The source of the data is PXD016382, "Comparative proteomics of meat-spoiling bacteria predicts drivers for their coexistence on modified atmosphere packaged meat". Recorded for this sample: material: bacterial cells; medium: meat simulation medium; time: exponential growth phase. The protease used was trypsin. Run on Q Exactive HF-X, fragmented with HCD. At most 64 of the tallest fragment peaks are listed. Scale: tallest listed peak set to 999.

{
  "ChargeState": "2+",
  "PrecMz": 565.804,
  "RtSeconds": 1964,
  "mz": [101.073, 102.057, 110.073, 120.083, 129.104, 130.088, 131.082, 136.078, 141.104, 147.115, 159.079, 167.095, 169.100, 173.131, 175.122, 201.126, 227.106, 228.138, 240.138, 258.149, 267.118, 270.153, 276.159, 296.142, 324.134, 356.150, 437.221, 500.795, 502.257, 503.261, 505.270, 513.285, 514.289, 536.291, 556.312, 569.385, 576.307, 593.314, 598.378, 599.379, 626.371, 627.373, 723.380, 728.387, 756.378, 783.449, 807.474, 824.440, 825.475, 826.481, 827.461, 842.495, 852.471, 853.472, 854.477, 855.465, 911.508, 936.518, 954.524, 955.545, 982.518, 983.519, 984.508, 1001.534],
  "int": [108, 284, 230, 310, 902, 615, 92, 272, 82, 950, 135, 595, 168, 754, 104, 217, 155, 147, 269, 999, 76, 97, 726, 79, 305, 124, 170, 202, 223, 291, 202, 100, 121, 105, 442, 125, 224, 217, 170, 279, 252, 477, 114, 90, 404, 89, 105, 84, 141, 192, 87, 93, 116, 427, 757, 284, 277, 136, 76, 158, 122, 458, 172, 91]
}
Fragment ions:
y1	147.115
y2	276.159
y7	807.474
y8	936.518
b2	324.134
b3	437.221
b4	536.291
b5	593.314
b6	756.378
y1-H2O	129.104
y1-NH3	130.088
y2-H2O	258.149
a1	167.095
a2	296.142
a6	728.387
imm. E	102.057
imm. H	110.073
imm. Y	136.078
What it could be:
1) (+57.02)-HEIVGYVEK, 0.45
2) H(+57.02)EIVGYVEK, 0.45
Localization is not certain.
Protein's organism: Brochothrix thermosphacta
Precursor neutral mass: 1129.593 Da